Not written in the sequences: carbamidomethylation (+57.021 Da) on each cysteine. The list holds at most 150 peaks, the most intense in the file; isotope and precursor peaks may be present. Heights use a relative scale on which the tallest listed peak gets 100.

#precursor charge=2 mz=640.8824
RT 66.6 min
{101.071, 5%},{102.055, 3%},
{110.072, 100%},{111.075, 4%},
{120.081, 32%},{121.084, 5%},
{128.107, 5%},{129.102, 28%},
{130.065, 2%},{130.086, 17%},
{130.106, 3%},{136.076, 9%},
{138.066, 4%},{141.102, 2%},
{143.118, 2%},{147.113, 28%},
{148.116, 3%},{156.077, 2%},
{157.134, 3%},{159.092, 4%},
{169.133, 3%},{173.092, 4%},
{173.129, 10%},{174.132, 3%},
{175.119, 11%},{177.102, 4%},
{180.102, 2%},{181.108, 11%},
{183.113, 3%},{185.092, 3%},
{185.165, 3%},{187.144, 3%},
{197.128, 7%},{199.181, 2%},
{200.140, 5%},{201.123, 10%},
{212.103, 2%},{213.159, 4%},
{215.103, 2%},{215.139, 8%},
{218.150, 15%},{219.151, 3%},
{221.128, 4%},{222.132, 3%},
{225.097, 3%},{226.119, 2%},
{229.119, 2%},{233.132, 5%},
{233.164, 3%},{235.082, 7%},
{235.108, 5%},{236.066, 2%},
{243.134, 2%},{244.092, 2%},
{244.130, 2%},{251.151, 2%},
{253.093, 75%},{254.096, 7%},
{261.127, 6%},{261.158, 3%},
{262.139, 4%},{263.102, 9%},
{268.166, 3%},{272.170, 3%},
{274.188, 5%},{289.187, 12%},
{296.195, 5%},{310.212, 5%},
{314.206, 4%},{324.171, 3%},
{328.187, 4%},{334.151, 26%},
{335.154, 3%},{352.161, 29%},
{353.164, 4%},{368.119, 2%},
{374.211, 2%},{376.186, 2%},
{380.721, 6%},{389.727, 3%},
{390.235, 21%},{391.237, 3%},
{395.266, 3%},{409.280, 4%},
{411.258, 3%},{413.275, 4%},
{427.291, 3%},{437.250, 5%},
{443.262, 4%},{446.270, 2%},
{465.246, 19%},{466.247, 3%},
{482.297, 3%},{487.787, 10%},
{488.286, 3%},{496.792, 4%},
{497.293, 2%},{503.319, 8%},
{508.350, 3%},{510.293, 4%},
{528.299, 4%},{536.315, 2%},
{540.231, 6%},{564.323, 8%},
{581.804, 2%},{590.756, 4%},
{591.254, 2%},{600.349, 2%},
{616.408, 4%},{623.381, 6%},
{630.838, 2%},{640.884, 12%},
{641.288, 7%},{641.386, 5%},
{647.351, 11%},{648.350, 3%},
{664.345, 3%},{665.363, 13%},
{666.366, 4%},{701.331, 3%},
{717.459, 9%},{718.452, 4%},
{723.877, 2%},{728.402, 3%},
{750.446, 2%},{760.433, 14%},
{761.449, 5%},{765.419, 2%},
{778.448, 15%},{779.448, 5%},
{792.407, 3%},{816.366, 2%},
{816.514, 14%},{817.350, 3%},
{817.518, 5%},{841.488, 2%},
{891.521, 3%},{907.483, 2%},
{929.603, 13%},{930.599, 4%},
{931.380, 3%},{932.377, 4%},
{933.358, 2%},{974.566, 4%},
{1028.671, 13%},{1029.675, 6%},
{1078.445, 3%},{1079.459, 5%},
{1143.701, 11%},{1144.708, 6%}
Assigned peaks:
147.113 y1+ +K
218.150 y2+ +A
289.187 y3+ +A
390.235 y4+ +T
503.319 y5+ +I
616.408 y6+ +I
816.514 y8+ +VT
929.603 y9+ +I
1028.671 y10+ +V
1143.701 y11+ +D
253.093 b2+ +HD
352.161 b3+ +V
465.246 b4+ +I
665.363 b6+ +VT
778.448 b7+ +I
389.727 b7++
891.521 b8+ +I
446.270 b8++
496.792 b9++ +T
129.102 y1-H2O+
130.086 y1-NH3+
200.140 y2-H2O+
201.123 y2-NH3+
235.082 b2-H2O+
334.151 b3-H2O+
647.351 b6-H2O+
760.433 b7-H2O+
380.721 b7-H2O++
974.566 b9-H2O+
487.787 b9-H2O++
225.097 a2+
437.250 a4+
750.446 a7+
640.884 precursor++
173.092 int. TA
185.165 int. VI-CO
187.144 int. TI-CO
197.128 int. TI-H2O
213.159 int. VI
215.103 int. DV
215.139 int. TI
226.119 int. TAA-H2O
244.130 int. TAA
296.195 int. IVT-H2O
314.206 int. IVT
328.187 int. DVI
413.275 int. VIVT
427.291 int. IVTI
110.072 Imm-H
111.075 Imm-H isotope
130.106 y1-H2O+ isotope
148.116 y1+ isotope
219.151 y2+ isotope
254.096 b2+ isotope
335.154 b3-H2O+ isotope
353.164 b3+ isotope
391.237 y4+ isotope
466.247 b4+ isotope
488.286 b9-H2O++ isotope
497.293 b9++ isotope
641.386 precursor++ isotope
648.350 b6-H2O+ isotope
666.366 b6+ isotope
779.448 b7+ isotope
817.518 y8+ isotope
930.599 y9+ isotope
1029.675 y10+ isotope
1144.708 y11+ isotope
Suggested sequence: HDVIVTIITAAK
Est. probability: 0.99
Calculated mass: 1279.7500 Da | Backbone bonds with an ion: 10 of 11 | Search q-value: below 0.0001

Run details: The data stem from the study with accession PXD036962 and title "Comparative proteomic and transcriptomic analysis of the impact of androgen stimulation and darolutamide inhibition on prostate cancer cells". Material from Homo sapiens was analysed. Proteolytic enzyme: trypsin. Note that the data were acquired on Q Exactive Plus with HCD fragmentation.